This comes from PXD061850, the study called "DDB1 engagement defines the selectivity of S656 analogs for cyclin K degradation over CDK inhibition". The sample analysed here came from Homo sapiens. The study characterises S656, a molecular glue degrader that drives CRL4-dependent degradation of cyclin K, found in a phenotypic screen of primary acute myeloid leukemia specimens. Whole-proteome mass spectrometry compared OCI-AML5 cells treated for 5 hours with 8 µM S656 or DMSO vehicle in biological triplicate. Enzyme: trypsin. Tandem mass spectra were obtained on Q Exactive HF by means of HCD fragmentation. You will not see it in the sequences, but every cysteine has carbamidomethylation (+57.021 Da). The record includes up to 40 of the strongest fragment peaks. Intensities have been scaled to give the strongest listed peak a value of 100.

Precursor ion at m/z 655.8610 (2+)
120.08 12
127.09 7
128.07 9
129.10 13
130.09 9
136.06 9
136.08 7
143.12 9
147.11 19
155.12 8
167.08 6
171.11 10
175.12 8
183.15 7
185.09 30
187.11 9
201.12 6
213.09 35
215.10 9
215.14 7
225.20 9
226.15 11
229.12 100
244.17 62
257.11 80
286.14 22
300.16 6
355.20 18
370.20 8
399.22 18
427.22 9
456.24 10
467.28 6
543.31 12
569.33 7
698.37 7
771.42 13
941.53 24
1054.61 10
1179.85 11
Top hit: (+26)-TELGLDLGLEPK
Probability correct: 85%
Other possibilities: something else, 15%
Mods: an acetaldehyde adduct on the N-terminus
Explained intensity: 69%
Protein's organism: Homo sapiens
Precursor neutral mass: 1309.707 Da
What each peak is: 147.11: y1+, 244.17: y2+, 543.31: y5+, 771.42: y7+, 941.53: y9+, 1054.61: y10+, 128.07: b1+, 257.11: b2+, 370.20: b3+, 427.22: b4+, 129.10: y1-H2O+, 130.09: y1-NH3+, 226.15: y2-H2O+, 355.20: y3-H2O+, 229.12: a2+, 399.22: a4+, 143.12: int(LG-CO), 171.11: int(LG), 286.14: int(GLD), 300.16: int(ELG)